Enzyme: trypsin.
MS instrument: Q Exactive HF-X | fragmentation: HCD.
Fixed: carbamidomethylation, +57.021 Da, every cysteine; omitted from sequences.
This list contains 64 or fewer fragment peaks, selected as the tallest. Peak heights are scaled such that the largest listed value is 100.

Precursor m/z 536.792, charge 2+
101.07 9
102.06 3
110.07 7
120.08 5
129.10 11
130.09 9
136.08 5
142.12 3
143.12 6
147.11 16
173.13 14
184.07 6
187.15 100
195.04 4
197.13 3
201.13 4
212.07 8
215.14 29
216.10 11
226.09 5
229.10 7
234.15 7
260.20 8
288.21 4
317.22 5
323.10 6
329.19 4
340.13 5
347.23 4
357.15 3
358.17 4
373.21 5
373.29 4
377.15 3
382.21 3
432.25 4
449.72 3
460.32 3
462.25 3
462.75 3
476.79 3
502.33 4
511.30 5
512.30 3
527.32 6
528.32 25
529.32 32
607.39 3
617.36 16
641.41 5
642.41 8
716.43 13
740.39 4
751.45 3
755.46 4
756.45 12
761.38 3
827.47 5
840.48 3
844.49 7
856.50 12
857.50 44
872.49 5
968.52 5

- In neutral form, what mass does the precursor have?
  1071.569 Da, where the mass equals 2 times (m/z − 1.00728).

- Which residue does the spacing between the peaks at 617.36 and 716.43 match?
  The residue mass of valine (V) is 99.07, which matches the gap of 99.07.

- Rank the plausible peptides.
  NNQVDELLK 0.99

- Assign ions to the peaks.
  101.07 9 imm. Q
102.06 3 imm. E
110.07 7 unassigned
120.08 5 unassigned
129.10 11 y(1)-H2O
130.09 9 y(1)-NH3
136.08 5 unassigned
142.12 3 unassigned
143.12 6 unassigned
147.11 16 y(1)
173.13 14 unassigned
184.07 6 unassigned
187.15 100 unassigned
195.04 4 unassigned
197.13 3 unassigned
201.13 4 unassigned
212.07 8 b(2)-NH3
215.14 29 unassigned
216.10 11 unassigned
226.09 5 unassigned
229.10 7 b(2)
234.15 7 unassigned
260.20 8 y(2)
288.21 4 unassigned
317.22 5 unassigned
323.10 6 unassigned
329.19 4 unassigned
340.13 5 b(3)-NH3
347.23 4 unassigned
357.15 3 b(3)
358.17 4 unassigned
373.21 5 unassigned
373.29 4 y(3)
377.15 3 unassigned
382.21 3 unassigned
432.25 4 unassigned
449.72 3 unassigned
460.32 3 unassigned
462.25 3 unassigned
462.75 3 unassigned
476.79 3 unassigned
502.33 4 y(4)
511.30 5 unassigned
512.30 3 unassigned
527.32 6 unassigned
528.32 25 unassigned
529.32 32 unassigned
607.39 3 unassigned
617.36 16 y(5)
641.41 5 unassigned
642.41 8 unassigned
716.43 13 y(6)
740.39 4 unassigned
751.45 3 unassigned
755.46 4 unassigned
756.45 12 unassigned
761.38 3 unassigned
827.47 5 y(7)-NH3
840.48 3 unassigned
844.49 7 y(7)
856.50 12 unassigned
857.50 44 unassigned
872.49 5 unassigned
968.52 5 unassigned
Looks chimeric with: TLTNLPNGLK (2+), giving b(2) 215.14, y(3) 317.22, y(5) 528.32, y(6) 641.41, y(8) 856.50